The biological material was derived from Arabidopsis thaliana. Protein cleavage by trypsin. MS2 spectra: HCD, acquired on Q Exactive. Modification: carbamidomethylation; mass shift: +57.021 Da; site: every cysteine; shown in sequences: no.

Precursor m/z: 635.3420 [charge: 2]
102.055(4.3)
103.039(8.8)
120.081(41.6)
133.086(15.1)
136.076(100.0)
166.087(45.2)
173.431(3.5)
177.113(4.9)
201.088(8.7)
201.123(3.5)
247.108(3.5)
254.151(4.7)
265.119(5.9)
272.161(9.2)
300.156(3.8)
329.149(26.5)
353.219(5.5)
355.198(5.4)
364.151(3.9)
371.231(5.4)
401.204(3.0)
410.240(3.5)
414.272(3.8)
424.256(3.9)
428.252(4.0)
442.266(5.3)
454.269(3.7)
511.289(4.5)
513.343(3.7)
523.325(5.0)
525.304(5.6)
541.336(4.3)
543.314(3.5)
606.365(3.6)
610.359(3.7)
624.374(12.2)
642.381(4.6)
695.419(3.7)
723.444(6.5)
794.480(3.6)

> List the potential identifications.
{"VGLTGLTVAEYF": 0.99}

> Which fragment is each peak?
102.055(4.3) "imm E"
103.039(8.8) "?"
120.081(41.6) "imm F"
133.086(15.1) "?"
136.076(100.0) "imm Y"
166.087(45.2) "y1"
173.431(3.5) "?"
177.113(4.9) "?"
201.088(8.7) "internal-AE"
201.123(3.5) "internal-TV"
247.108(3.5) "?"
254.151(4.7) "internal-GLT-H2O"
265.119(5.9) "?"
272.161(9.2) "internal-GLT"
300.156(3.8) "internal-VAE"
329.149(26.5) "y2"
353.219(5.5) "b4-H2O"
355.198(5.4) "?"
364.151(3.9) "internal-AEY"
371.231(5.4) "b4"
401.204(3.0) "internal-TVAE"
410.240(3.5) "b5-H2O"
414.272(3.8) "?"
424.256(3.9) "?"
428.252(4.0) "b5"
442.266(5.3) "?"
454.269(3.7) "?"
511.289(4.5) "?"
513.343(3.7) "a6"
523.325(5.0) "b6-H2O"
525.304(5.6) "?"
541.336(4.3) "b6"
543.314(3.5) "?"
606.365(3.6) "?"
610.359(3.7) "?"
624.374(12.2) "b7-H2O"
642.381(4.6) "b7"
695.419(3.7) "?"
723.444(6.5) "b8-H2O"
794.480(3.6) "b9-H2O"

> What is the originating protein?
ATP synthase subunit beta-1, mitochondrial (At5g08670, P83483), residues 309 to 320 (not unique: other genes encoding it, 4).

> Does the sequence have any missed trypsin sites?
No missed sites.

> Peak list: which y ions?
y1 and y2.